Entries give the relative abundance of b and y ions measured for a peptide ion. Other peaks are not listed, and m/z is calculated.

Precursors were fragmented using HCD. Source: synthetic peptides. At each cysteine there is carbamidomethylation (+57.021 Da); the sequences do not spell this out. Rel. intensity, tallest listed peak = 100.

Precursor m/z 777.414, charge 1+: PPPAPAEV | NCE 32
195.113 ... 9 "b2"
247.129 ... 2 "y2"
292.166 ... 2 "b3"
318.166 ... 2 "y3"
363.203 ... 31 "b4"
415.219 ... 35 "y4"
486.256 ... 6 "y5"
531.293 ... 2 "b6"
583.309 ... 18 "y6"
660.335 ... 6 "b7"
680.361 ... 100 "y7"

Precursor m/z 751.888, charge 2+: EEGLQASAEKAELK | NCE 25
147.113 ... 22 "y1"
259.092 ... 8 "b2"
260.197 ... 49 "y2"
316.114 ... 20 "b3"
389.239 ... 9 "y3"
429.198 ... 17 "b4"
460.277 ... 9 "y4"
537.793 ... 9 "y10^2"
557.257 ... 10 "b5"
588.372 ... 9 "y5"
594.335 ... 18 "y11^2"
622.846 ... 100 "y12^2"
628.294 ... 10 "b6"
678.836 ... 7 "b13^2"
687.367 ... 21 "y13^2"
717.414 ... 7 "y6"
788.451 ... 20 "y7"
875.483 ... 64 "y8"
915.405 ... 7 "b9"
946.520 ... 89 "y9"
1074.579 ... 63 "y10"
1243.580 ... 35 "b12"
1356.664 ... 20 "b13"

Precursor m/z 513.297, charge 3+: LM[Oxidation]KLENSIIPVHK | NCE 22
147.113 ... 4 "y1"
240.650 ... 9 "y4^2"
261.127 ... 2 "b2"
284.172 ... 5 "y2"
297.192 ... 8 "y5^2"
353.734 ... 2 "y6^2"
373.199 ... 7 "b6^2"
383.240 ... 2 "y3"
397.250 ... 8 "y7^2"
416.715 ... 6 "b7^2"
473.257 ... 23 "b8^2"
480.293 ... 100 "y4"
529.799 ... 16 "b9^2"
593.377 ... 35 "y5"
631.348 ... 1 "b5"
639.382 ... 10 "y11^2"
696.389 ... 4 "b12^2"
706.461 ... 7 "y6"
712.900 ... 9 "y12^2"
745.391 ... 9 "b6"
793.493 ... 11 "y7"
832.423 ... 9 "b7"
945.507 ... 31 "b8"
1058.591 ... 3 "b9"

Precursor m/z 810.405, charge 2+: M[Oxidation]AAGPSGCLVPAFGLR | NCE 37
175.119 ... 12 "y1"
219.080 ... 36 "b2"
288.203 ... 1 "y2"
290.117 ... 18 "b3"
345.224 ... 7 "y3"
347.138 ... 4 "b4"
492.293 ... 6 "y4"
563.330 ... 3 "y5"
637.340 ... 2 "y12^2"
660.383 ... 100 "y6"
759.451 ... 23 "y7"
872.535 ... 19 "y8"
1032.566 ... 14 "y9"
1089.587 ... 29 "y10"
1176.619 ... 17 "y11"
1273.672 ... 27 "y12"
1330.694 ... 34 "y13"
1401.731 ... 10 "y14"
1472.768 ... 2 "y15"

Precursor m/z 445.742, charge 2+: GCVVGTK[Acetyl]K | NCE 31
147.113 ... 6 "y1"
218.059 ... 100 "b2"
317.128 ... 32 "b3"
317.218 ... 30 "y2"
416.196 ... 2 "b4"
417.231 ... 2 "y7^2"
418.266 ... 14 "y3"
475.287 ... 72 "y4"
574.356 ... 96 "y5"
673.424 ... 59 "y6"

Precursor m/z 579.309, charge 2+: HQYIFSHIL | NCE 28
132.102 ... 5 "y1"
245.186 ... 12 "y2"
266.125 ... 29 "b2"
382.245 ... 7 "y3"
429.188 ... 5 "b3"
457.219 ... 100 "b7^2"
469.277 ... 7 "y4"
513.761 ... 30 "b8^2"
542.272 ... 8 "b4"
616.345 ... 6 "y5"
689.341 ... 6 "b5"
729.429 ... 6 "y6"
776.373 ... 35 "b6"
892.493 ... 21 "y7"
913.432 ... 17 "b7"
1020.551 ... 9 "y8"